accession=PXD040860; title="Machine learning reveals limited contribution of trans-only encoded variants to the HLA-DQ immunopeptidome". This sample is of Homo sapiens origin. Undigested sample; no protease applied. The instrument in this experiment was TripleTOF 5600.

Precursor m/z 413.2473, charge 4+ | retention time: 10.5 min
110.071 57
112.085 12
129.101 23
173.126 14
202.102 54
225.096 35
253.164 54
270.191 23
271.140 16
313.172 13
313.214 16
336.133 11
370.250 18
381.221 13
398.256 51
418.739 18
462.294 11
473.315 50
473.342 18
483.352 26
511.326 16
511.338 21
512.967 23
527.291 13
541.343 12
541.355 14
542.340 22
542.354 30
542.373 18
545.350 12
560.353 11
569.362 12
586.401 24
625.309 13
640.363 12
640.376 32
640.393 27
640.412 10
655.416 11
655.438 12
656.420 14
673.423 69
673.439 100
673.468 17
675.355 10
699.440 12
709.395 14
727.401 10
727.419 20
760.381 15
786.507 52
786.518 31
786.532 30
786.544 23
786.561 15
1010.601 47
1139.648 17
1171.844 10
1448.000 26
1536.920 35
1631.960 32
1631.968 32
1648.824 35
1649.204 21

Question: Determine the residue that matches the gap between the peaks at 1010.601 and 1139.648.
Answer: The gap comes to 129.047. The residue that fits is glutamate (E), residue mass 129.043.

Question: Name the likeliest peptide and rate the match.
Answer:
1. IRQLESHLSLGRKL | 0.99

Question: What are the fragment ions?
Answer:
  110.071 H immonium
  112.085 R-NH3 immonium
  225.096 internal SH
  253.164 b2-NH3
  270.191 b2
  370.250 a3
  381.221 b3-NH3
  398.256 b3
  462.294 y8++
  473.315 y4
  511.338 b4
  512.967 y13+++
  527.291 internal RQLE
  569.362 y5-NH3
  586.401 y5
  640.376 b5
  655.416 y6-H2O
  656.420 y6-NH3
  673.439 y6
  709.395 b6-H2O
  727.401 b6
  786.518 y7
  1010.601 y9
  1139.648 y10
  1536.920 y13

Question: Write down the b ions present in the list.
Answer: b2, b3, b4, b5 and b6.